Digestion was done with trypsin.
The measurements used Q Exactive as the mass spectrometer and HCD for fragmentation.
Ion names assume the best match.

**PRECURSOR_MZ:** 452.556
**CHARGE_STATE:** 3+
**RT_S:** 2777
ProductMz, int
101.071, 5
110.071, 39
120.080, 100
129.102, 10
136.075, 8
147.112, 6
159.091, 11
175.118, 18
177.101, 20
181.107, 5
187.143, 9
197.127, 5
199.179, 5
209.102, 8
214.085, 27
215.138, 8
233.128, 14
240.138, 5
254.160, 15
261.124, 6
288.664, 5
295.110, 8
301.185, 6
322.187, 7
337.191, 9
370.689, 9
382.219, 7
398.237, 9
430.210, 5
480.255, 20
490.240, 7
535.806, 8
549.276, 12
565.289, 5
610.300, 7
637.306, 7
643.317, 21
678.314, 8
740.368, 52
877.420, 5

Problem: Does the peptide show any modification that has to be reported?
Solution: Yes, it bears oxidation on M2.

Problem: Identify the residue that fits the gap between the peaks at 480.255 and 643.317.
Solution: Measured gap 163.062 versus residue mass 163.063: a match to tyrosine (Y).

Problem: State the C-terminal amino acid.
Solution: Arginine (R).

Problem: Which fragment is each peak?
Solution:
| m/z | ion |
|---|---|
| 175.12 | y1 +R |
| 480.26 | y4 +GFT |
| 643.32 | y5 +Y |
| 740.37 | y6 +P |
| 370.69 | y6++ |
| 877.42 | y7 +H |
| 295.11 | b2 +FM[Oxidation] |
| 430.21 | y7-H2O++ |
| 181.11 | int(AH-CO) |
| 209.10 | int(AH) |
| 261.12 | int(M[Oxidation]L) |
| 322.19 | int(LAH) |
| 110.07 | imm(H) |
| 120.08 | imm(F) |
| 136.08 | imm(Y) |

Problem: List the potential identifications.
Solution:
1) FM[Oxidation]LAHPYGFTR: 99%

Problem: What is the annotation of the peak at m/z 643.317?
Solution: mz=643.317; ion=y5; description=the last 5 residues (YGFTR), charge 1+